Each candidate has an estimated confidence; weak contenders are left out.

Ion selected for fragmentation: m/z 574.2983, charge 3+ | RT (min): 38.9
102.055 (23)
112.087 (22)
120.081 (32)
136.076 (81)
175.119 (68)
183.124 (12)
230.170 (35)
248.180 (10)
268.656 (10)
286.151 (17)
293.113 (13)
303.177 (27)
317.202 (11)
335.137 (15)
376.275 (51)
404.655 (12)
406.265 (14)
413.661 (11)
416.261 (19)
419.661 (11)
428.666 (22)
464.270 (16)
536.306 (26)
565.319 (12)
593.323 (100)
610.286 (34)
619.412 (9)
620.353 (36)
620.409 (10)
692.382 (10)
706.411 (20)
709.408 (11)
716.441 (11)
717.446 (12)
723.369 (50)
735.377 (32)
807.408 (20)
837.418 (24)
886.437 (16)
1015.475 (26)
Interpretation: (+229.16)-GYC(+57.02)LYELGC(+57.02)K(+229.16) (confident, 99%)
Molecular formula: C71[13C]8H123N15[15N]2O21S2
Calculated monoisotopic mass: 1719.8730 Da
Explained intensity: 49%
Backbone bonds with an ion: 7 of 9
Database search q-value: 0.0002
Protein match: cytochrome-c3 hydrogenase (DQK91_07030, A0A6P1ZIM3)
Neutral mass: 1719.873 Da
What each peak is: y3 (593.323) | Y immonium (136.076) | y1 (376.275) | b4 (723.369) | cleaved tag (230.170) | b3 (610.286) | b6 (1015.475) | y2 (536.306) | E immonium (102.055) | y4 (706.411) | b5 (886.437) | int(YE) (293.113) | y2 2+ (268.656)

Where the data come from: The sample analysed here came from Oceanidesulfovibrio marinus. Sample details: run type: fraction series; strain: CS1; material: cells. The proteins had been digested by trypsin. These are HCD spectra acquired on Q Exactive Plus.